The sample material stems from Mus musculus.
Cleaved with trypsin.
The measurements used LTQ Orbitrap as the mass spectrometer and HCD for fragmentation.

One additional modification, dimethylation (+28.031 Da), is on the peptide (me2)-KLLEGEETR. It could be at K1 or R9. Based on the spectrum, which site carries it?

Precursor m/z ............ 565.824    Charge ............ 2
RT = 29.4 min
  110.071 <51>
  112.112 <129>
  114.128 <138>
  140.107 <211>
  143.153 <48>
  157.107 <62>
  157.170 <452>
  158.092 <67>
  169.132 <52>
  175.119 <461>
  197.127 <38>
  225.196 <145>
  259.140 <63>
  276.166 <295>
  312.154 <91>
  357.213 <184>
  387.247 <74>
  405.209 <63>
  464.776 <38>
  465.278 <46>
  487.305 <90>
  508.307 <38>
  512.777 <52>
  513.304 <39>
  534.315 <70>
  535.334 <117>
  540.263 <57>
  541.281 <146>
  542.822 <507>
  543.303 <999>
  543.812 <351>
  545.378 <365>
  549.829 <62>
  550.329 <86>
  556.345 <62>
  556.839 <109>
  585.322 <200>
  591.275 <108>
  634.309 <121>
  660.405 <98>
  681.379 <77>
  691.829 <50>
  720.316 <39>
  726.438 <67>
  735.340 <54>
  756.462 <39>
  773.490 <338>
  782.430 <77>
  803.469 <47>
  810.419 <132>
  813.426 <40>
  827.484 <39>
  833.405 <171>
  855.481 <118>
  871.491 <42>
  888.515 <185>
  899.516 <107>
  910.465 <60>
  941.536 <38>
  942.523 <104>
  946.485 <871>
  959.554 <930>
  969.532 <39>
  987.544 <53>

K1 accounts for y1 at 175.119, y2 at 276.166 and y8 at 946.485, which R9 cannot do. Position of the modification: K1. Written out: (me2)-K(me2)LLEGEETR.

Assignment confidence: 90%
Peaks accounted for: 175.119 (y1); 276.166 (y2); 405.209 (y3); 591.275 (y5); 720.316 (y6); 833.405 (y7); 946.485 (y8); 726.438 (b6); 855.481 (b7); 157.107 (y1-18); 158.092 (y1-17); 259.140 (y2-17); 157.170 (a1); 827.484 (a7)